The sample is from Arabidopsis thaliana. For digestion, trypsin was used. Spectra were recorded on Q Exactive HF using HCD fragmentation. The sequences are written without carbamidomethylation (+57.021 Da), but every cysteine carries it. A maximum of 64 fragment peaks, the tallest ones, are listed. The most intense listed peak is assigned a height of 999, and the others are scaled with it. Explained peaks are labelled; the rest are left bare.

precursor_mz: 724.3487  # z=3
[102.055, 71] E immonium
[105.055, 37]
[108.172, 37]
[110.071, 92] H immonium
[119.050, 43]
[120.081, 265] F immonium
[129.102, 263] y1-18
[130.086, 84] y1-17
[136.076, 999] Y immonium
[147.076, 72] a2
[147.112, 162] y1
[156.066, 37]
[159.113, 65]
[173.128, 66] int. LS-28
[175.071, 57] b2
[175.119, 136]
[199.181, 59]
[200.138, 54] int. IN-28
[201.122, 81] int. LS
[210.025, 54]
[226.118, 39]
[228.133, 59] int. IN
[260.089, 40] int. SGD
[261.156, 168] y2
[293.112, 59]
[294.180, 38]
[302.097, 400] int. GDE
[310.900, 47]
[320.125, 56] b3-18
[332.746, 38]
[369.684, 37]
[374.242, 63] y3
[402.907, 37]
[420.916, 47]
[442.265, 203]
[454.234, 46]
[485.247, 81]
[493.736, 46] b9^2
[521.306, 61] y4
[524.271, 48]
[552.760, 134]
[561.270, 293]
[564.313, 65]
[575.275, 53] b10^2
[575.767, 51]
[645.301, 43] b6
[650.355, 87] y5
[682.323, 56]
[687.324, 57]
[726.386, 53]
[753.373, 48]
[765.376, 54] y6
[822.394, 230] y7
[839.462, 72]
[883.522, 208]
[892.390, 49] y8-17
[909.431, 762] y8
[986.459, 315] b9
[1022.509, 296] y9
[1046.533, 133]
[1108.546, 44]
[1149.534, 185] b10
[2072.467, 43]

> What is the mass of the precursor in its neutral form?
2170.024 Da [(m/z − 1.00728) × 3].

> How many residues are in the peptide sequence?
Peptide length = 19 residues.

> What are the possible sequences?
{"SSYVAHINNYLSGDEFLNK": 0.99}

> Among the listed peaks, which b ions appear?
b2, b6, b9 and b10.